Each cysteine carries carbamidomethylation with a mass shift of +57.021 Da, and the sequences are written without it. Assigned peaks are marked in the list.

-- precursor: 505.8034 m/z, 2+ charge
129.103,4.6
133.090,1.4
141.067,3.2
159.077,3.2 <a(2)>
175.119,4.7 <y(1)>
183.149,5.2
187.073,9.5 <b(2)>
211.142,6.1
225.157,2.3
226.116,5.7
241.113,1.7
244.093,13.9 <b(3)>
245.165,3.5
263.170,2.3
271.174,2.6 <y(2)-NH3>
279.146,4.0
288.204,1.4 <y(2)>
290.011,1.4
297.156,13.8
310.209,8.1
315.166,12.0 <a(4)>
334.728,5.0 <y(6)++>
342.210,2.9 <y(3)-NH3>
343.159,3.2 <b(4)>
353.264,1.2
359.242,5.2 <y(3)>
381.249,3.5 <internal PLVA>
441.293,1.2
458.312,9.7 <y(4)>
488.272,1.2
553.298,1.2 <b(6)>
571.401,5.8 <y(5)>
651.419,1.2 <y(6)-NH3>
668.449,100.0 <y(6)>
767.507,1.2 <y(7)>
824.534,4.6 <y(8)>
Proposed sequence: ADGVPLVAIR
Conf.: almost certain, 99%
Formula: C45H79N13O13
Error: +0.2 ppm
Backbone bonds with an ion: 8 of 9
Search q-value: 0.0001
Neutral mass: 1009.592 Da
Residues the ladder does not order: A1-D2

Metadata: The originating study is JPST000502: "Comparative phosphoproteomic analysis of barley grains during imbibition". Embryos from imbibed half-grains were extracted in 8 M urea, digested with Lys-C and trypsin, and SDB-XC desalted. Phosphopeptides were enriched by HAMMOC titania tips and analysed by LC-MS/MS on a TripleTOF 5600. Sample conditions: organism: Hordeum vulgare; strain: Golden Promise; material: embryo; extract: phosphopeptide enrichment (HAMMOC, titania). Digestion was done with trypsin. The experiment used TripleTOF 5600 as its mass spectrometer.